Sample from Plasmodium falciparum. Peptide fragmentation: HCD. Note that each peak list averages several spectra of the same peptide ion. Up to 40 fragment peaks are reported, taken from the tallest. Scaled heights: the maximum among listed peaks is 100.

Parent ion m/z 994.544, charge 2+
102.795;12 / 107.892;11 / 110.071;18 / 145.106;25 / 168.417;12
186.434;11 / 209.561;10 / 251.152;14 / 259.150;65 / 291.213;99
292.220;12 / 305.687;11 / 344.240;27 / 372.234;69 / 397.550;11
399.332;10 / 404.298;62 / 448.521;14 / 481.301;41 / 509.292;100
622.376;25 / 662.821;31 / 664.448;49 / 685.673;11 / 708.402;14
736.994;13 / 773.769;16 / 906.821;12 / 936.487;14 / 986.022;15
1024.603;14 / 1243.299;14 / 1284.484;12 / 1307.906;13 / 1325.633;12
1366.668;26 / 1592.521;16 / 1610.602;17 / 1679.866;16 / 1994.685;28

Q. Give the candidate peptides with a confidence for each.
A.
#1 [iTRAQ4plex]-NIHLNNNSTGDFIIK[iTRAQ4plex] [0.99]

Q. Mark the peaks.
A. 110.071: immonium H | 145.106: intact tag | 251.152: int(IH) | 259.150: b1 | 291.213: y1 | 292.220: y1 13C | 344.240: a2 | 372.234: b2 | 404.298: y2 | 481.301: a3 | 509.292: b3 | 622.376: b4 | 662.821: b11 2+ | 664.448: y4 | 986.022: precursor-NH3 2+ | 1679.866: b14-H2O

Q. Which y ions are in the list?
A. y1, y2 and y4.

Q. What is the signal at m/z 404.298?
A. Ion y2 is the peak at m/z 404.298: the last 2 residues (IK), charge 1+.

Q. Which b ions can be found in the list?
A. b1, b2, b3, b4 and b11.